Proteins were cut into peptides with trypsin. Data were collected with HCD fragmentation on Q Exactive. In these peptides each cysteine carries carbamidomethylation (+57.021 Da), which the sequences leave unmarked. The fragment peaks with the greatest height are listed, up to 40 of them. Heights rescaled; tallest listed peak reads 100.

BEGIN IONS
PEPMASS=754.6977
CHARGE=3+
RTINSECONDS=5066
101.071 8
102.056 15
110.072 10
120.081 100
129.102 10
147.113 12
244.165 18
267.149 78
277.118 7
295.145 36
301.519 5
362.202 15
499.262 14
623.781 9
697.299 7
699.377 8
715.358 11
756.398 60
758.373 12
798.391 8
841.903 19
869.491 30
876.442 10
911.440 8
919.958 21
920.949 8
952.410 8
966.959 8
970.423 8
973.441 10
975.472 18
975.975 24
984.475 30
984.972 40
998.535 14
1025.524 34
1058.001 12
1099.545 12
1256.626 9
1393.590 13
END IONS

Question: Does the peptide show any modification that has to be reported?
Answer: The answer is no.

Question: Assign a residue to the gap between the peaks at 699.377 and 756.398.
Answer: The gap equals 57.021 and corresponds to glycine (G), which has a residue mass of 57.021.

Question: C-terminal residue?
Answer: Lysine (K)

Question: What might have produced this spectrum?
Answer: FFEGVSHSGSQTEIGSLHSQK, very strong

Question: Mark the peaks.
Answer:
* 101.071 = imm. Q
* 102.056 = imm. E
* 110.072 = imm. H
* 120.081 = imm. F
* 129.102 = y1-H2O
* 147.113 = y1
* 267.149 = a2
* 277.118 = int(FE)
* 295.145 = b2
* 362.202 = y3
* 499.262 = y4
* 623.781 = b12-H2O^2+
* 697.299 = b13^2+
* 699.377 = y6
* 756.398 = y7
* 798.391 = y15^2+
* 841.903 = y16^2+
* 869.491 = y8
* 911.440 = y18-NH3^2+
* 919.958 = y18^2+
* 975.472 = y19-H2O^2+
* 975.975 = y19-NH3^2+
* 984.475 = y19^2+
* 984.972 = y19^2+ M+1
* 998.535 = y9
* 1058.001 = y20^2+
* 1393.590 = b13

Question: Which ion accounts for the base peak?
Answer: The peak at m/z 120.081 comes from imm. F, that is, the immonium ion of phenylalanine.